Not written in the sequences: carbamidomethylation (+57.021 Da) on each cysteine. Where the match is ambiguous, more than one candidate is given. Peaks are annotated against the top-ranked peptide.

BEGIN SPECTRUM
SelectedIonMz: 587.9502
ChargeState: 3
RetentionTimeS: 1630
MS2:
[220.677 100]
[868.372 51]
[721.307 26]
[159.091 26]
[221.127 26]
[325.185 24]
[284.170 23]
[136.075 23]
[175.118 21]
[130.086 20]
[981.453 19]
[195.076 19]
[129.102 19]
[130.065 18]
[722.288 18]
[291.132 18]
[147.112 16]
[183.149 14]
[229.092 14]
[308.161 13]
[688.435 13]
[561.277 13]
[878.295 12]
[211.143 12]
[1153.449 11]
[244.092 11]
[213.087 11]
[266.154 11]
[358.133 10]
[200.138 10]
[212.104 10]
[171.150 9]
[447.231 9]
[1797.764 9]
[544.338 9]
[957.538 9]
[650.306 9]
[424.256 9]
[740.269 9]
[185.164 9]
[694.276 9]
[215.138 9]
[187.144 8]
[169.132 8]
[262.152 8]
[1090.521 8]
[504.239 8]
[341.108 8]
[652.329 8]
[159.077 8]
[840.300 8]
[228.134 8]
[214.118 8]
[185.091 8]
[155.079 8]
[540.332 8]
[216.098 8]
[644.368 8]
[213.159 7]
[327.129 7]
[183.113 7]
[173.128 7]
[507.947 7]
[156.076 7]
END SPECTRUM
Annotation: y1 +K = 147.112, y2 +H = 284.170, y3 +Y = 447.231, y4 +N = 561.277, y5 +C = 721.307, y6 +F = 868.372, y7 +L = 981.453, b2 +NP = 212.104, b3 +L = 325.185, b4 +V = 424.256, b6 +NN = 652.329, y1-H2O = 129.102, y1-NH3 = 130.086, b2-NH3 = 195.076, b3-NH3 = 308.161, int. NNE = 358.133, imm(Y) = 136.075
Top candidate: NPLVNNELFCNYHK
Estimated probability: 99%
Formula: C78H116N22O23S
Calculated monoisotopic mass: 1760.8304 Da
Mass error: -0.9 ppm
Bond coverage: 11 of 13
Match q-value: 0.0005
From protein: Uncharacterized protein (PF3D7_1460500, Q8IKM7)
Stretches of unproven order: N1-P2

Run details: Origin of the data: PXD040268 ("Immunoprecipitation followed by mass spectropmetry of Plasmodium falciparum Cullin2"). The sample comes from Plasmodium falciparum 3D7. Recorded for this sample: material: asexual blood-stage parasites (saponin-isolated); extract: anti-HA immunoprecipitate. The proteins underwent trypsin digestion. Peptides were fragmented with HCD and the spectra were recorded on Q Exactive HF.